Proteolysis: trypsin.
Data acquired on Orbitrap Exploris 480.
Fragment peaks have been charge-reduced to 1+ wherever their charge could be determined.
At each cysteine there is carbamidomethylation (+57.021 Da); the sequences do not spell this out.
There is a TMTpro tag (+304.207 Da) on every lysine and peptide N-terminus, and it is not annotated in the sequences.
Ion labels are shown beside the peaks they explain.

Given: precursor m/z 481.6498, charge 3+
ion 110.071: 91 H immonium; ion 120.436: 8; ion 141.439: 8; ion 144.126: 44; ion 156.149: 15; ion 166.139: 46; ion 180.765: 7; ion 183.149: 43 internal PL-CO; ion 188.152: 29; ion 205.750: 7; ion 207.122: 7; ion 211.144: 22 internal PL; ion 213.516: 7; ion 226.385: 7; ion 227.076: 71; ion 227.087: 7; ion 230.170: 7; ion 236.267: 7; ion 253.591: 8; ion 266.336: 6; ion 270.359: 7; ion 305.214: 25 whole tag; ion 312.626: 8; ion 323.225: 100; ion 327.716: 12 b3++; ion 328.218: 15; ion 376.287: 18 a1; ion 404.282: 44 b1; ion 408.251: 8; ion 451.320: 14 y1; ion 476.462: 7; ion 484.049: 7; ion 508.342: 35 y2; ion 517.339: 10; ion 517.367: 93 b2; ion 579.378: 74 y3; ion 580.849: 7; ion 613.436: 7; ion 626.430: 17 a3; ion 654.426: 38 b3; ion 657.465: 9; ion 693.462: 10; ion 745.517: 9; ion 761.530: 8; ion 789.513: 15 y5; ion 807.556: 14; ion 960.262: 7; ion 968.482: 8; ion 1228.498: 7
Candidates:
* VLHPLAGK - very high
Modifications: only the fixed ones; Molecular formula: C55[13C]14H117N13[15N]4O15; Monoisotopic mass: 1441.9266 Da; Error: +0.7 ppm; Share of listed intensity explained: 50%; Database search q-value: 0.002; Order taken from the database: P4-L5